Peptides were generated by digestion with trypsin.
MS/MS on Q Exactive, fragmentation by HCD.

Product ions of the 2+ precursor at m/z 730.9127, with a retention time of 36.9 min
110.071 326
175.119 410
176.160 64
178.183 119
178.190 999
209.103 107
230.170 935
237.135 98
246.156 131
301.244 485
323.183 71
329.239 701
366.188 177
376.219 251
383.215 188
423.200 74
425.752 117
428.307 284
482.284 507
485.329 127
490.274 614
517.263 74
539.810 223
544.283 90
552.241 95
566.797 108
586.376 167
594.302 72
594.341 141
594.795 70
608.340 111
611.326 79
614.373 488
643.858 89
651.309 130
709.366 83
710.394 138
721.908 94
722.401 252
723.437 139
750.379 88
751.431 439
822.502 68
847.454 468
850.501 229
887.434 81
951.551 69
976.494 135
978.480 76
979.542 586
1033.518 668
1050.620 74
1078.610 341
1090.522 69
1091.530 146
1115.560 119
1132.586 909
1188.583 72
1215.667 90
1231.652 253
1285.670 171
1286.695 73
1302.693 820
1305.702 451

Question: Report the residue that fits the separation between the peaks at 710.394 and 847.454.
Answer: The residue matching the gap of 137.060 is histidine (H), residue mass 137.059.

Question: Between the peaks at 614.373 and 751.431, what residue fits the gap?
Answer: Observed difference: 137.058. Matching residue: histidine (H). Residue mass: 137.059.

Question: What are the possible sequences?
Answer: [TMT6plex]-VVGEHVEVHAR
Conf.: 0.99

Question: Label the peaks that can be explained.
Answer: 230.170 (whole tag); 1132.586 (y10); 329.239 (b1); 1033.518 (y9); 490.274 (b7²⁺); 979.542 (b7); 482.284 (y4); 614.373 (b4); 301.244 (a1); 847.454 (y7); 751.431 (b5); 175.119 (y1); 1078.610 (b8); 110.071 (immonium H); 428.307 (b2); 722.401 (precursor-NH3²⁺); 376.219 (b5²⁺); 850.501 (b6); 539.810 (b8²⁺); 383.215 (y3); 366.188 (y3-NH3); 586.376 (a4); 723.437 (a5); 710.394 (y6); 976.494 (y8); 246.156 (y2); 485.329 (b3); 1115.560 (y10-NH3); 425.752 (b6²⁺); 608.340 (b9²⁺); 566.797 (y10²⁺); 209.103 (internal HA); 237.135 (internal HV); 721.908 (precursor-H2O²⁺); 1215.667 (b9); 643.858 (b10²⁺); 611.326 (y5); 1050.620 (a8); 517.263 (y9²⁺); 423.200 (internal VGEH); 1286.695 (b10); 594.302 (y5-NH3); 951.551 (a7); 822.502 (a6)

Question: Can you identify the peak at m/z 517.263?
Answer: m/z 517.263 = y9²⁺; the last 9 residues (GEHVEVHAR), charge 2+.